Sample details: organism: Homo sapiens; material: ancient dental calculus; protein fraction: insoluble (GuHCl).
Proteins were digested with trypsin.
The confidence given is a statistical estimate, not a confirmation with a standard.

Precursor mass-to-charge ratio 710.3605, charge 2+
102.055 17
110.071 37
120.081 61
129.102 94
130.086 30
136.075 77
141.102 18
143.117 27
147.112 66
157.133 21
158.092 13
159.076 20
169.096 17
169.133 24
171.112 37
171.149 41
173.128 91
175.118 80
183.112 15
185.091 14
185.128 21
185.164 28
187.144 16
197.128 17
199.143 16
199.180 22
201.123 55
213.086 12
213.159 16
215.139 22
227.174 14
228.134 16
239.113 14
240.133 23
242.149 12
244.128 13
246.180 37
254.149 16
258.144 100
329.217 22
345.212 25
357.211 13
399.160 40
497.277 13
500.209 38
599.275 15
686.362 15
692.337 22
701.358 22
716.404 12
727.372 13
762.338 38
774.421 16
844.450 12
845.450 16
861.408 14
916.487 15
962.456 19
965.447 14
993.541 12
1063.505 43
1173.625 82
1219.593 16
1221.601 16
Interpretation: SLGVTTVYVTHDQ 99%
Calculated monoisotopic mass: 1418.7042 Da; Precursor error: +1.6 ppm; Intensity explained: 37%; Cleavages seen: 9 of 12; Stretches of unproven order: S1-L2, H11-Q13
What each peak is: 110.071 = H immonium; 136.075 = Y immonium; 173.128 = a2; 183.112 = b2-H2O; 201.123 = b2; 240.133 = b3-H2O; 258.144 = b3; 329.217 = a4; 357.211 = b4; 399.160 = y3; 500.209 = y4; 599.275 = y5; 701.358 = p-H2O++; 762.338 = y6; 861.408 = y7; 962.456 = y8; 1063.505 = y9; 1219.593 = y11